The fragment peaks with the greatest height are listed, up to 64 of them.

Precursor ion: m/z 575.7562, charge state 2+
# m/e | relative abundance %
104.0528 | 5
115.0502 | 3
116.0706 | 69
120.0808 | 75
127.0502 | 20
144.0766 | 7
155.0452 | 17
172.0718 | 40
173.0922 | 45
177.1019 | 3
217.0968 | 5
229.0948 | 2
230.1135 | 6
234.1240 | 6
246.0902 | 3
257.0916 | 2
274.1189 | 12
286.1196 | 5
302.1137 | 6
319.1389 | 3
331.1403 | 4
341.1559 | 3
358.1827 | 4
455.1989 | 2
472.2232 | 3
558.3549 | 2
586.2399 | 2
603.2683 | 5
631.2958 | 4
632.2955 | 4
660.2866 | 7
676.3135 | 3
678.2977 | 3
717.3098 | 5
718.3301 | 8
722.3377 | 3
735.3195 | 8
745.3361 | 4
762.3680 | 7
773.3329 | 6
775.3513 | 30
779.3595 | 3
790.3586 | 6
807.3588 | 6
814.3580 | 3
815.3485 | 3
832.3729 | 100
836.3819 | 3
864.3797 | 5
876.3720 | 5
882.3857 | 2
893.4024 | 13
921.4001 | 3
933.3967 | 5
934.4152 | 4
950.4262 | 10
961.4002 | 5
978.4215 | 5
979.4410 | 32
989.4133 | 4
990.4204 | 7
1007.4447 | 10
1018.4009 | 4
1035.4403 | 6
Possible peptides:
1. GNFGGSRNMGGP (99%)
PTMs: none
Chemical formula: C46H71N17O16S
Protein match: Heterogeneous nuclear ribonucleoproteins A2/B1 (HNRNPA2B1, P22626)
Residues: 319-330
Order taken from the database: G1-N2
Ions assigned:
832.3729  y9
120.0808  imm(F)
116.0706  y1
173.0922  y2
172.0718  b2
979.4410  y10
775.3513  y8
155.0452  b2-NH3
893.4024  a9
1007.4447  a11
950.4262  a10
718.3301  y7
144.0766  a2
762.3680  a8
230.1135  y3
302.1137  b3-NH3
790.3586  b8
773.3329  b8-NH3
1035.4403  b11
961.4002  b10-NH3
978.4215  b10
104.0528  imm(M)
358.1827  internal SRN
631.2958  y6
676.3135  b7
246.0902  internal NM
921.4001  b9
319.1389  b3
815.3485  y9-NH3
814.3580  y9-H2O
115.0502  internal GG

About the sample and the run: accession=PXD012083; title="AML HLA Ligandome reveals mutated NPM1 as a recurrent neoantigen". The sample was prepared from Homo sapiens. Sample details: material: peripheral blood mononuclear cells; clinical group: acute myeloid leukemia; extract: HLA-bound peptides (immunoprecipitation). No digest: the peptides were measured without adding a protease. Fragment ions were generated by HCD.